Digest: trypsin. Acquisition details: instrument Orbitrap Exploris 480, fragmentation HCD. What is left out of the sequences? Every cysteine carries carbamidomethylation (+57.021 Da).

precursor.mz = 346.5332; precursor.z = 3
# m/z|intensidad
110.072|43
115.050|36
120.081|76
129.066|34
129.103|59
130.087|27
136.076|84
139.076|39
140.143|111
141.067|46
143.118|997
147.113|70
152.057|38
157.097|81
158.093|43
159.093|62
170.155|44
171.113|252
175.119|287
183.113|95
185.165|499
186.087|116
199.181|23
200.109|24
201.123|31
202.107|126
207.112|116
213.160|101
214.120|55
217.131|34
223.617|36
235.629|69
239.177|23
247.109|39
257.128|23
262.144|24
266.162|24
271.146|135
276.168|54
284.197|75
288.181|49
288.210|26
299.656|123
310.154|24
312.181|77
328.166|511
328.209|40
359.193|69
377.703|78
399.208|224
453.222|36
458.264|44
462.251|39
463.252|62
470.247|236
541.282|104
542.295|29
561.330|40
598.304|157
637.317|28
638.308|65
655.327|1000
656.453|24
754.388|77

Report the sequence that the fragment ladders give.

Given a precursor m/z of 346.5332 and a charge of 3+, the neutral mass equals 1036.578 Da.

y series, C-terminal residue first, counted from water plus a proton (19.018):
y1 175.119: +156.101 = R
y2 312.181: +137.062 = H
y3 399.208: +87.027 = S
y4 470.247: +71.039 = A
y5 541.282: +71.035 = A
y6 598.304: +57.022 = G
y7 655.327: +57.023 = G
y8 754.388: +99.061 = V
Taking the last y ion from MH+ leaves 283.20 = residues left unassigned

b series | from N-terminus | start H+ (1.007):
b2 171.113: +170.106 = a gap that could be A + V, or G + L/I
b3 284.197: +113.084 = L/I

Partial sequence: <gap 170.106>LVGGAASHR. L stands for leucine or isoleucine, which have the same mass.

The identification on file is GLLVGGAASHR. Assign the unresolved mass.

170.106 = GL (calculated 170.106)
Calculated mass 1036.578 Da; observed 1036.578 Da.

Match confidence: 0.99
Marked peaks:
y1 +R: 175.12
y2 +H: 312.18
y3 +S: 399.21
y3++: 200.11
y4 +A: 470.25
y4++: 235.63
y5 +A: 541.28
y5++: 271.15
y6 +G: 598.30
y6++: 299.66
y7 +G: 655.33
y7++: 328.17
y8 +V: 754.39
y8++: 377.70
b2 +GL: 171.11
b3 +L: 284.20
y1-NH3: 158.09
y4-NH3: 453.22
y5-H2O++: 262.14
y7-H2O: 637.32
y7-NH3: 638.31
a2: 143.12
internal GG: 115.05
internal GA: 129.07
internal VG-CO: 129.10
internal VG: 157.10
internal LV-CO: 185.17
internal GGA: 186.09
internal LV: 213.16
internal VGG: 214.12
Imm-H: 110.07